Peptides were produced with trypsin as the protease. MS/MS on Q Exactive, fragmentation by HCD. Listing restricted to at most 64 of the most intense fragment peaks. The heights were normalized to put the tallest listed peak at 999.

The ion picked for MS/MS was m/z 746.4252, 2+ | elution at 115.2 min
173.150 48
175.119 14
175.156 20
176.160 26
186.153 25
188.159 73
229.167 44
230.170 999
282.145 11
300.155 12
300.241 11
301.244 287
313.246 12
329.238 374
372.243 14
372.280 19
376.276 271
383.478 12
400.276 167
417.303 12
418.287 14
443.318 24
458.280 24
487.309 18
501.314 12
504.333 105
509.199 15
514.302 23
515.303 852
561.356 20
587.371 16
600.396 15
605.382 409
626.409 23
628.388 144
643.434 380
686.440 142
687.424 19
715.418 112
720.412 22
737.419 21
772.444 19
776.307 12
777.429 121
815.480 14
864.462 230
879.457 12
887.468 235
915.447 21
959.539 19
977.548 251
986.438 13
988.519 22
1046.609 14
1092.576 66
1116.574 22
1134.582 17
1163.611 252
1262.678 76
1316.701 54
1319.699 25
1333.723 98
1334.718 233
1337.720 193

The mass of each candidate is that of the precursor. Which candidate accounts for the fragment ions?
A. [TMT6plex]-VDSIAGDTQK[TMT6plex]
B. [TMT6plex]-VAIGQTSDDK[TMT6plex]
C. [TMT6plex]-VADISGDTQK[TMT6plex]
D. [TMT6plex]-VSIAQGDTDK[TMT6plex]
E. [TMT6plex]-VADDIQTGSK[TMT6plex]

Which one? C, [TMT6plex]-VADISGDTQK[TMT6plex]. Totals of matched b and y ions: 12 for A, 6 for B, 18 for C, 5 for D and 8 for E.

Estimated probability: 0.99
Identified fragments: 230.17 = intact tag, 515.30 = b3, 605.38 = y3, 329.24 = b1, 301.24 = a1, 376.28 = y1, 1163.61 = y9, 977.55 = y7, 887.47 = b7, 864.46 = y6, 400.28 = b2, 628.39 = b4, 777.43 = y5, 715.42 = b5, 504.33 = y2, 1092.58 = y8, 720.41 = y4, 1116.57 = b9, 988.52 = b8, 737.42 = parent-H2O++, 959.54 = y7-H2O, 772.44 = b6, 372.28 = a2, 687.42 = a5, 487.31 = a3, 587.37 = y3-H2O, 600.40 = a4, 300.16 = internal ADI